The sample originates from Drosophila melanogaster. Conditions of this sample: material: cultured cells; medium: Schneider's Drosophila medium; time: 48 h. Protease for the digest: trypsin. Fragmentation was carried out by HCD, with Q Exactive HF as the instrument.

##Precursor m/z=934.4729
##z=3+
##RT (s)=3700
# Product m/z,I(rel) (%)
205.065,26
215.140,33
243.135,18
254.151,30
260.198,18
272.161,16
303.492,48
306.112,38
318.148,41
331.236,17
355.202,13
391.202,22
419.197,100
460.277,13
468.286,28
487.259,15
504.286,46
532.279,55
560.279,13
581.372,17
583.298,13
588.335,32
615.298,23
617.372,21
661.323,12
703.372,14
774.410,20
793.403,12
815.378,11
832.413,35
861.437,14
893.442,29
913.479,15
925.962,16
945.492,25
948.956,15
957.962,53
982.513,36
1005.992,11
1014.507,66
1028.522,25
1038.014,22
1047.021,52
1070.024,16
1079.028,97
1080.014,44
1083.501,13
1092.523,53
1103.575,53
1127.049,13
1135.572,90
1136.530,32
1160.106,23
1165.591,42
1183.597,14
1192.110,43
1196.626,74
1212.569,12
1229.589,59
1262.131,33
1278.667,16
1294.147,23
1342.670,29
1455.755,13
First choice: ITGM(+15.99)LLEIENSELLHM(+15.99)IEDQEALK
Assignment confidence: 99%
Alternatives: none
PTMs: oxidation on M4 and oxidation on M16
Elemental formula: C120H201N29O43S2
Monoisotopic mass: 2800.3874 Da
Matched intensity: 80%
Bonds covered: 19 of 23
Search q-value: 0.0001
From protein: Polyadenylate-binding protein (pAbp, P21187)
Measured neutral mass: 2800.397 Da
Stretches of unproven order: I1-T2, N10-E12, L23-K24
Explained peaks:
260.198 y2
331.236 y3
460.277 y4
588.335 y5
703.372 y6
832.413 y7
945.492 y8
1092.523 y9
1229.589 y10
615.298 y10^2+
1342.670 y11
1455.755 y12
893.442 y15^2+
957.962 y16^2+
1014.507 y17^2+
1079.028 y18^2+
1135.572 y19^2+
1192.110 y20^2+
1294.147 y22^2+
215.140 b2
272.161 b3
419.197 b4
532.279 b5
774.410 b7
815.378 y7-NH3
1165.591 y10-CH4SO
1212.569 y10-NH3
583.298 y10-CH4SO^2+
1278.667 y11-CH4SO
861.437 y15-CH4SO^2+
925.962 y16-CH4SO^2+
948.956 y16-H2O^2+
982.513 y17-CH4SO^2+
1005.992 y17-NH3^2+
1047.021 y18-CH4SO^2+
1070.024 y18-H2O^2+
1103.575 y19-CH4SO^2+
1127.049 y19-NH3^2+
1160.106 y20-CH4SO^2+
1183.597 y20-NH3^2+
254.151 b3-H2O
468.286 b5-CH4SO
581.372 b6-CH4SO
391.202 a4
504.286 a5
205.065 internal-GM(+15.99)
243.135 internal-LE
306.112 internal-TGM(+15.99)
318.148 internal-GM(+15.99)L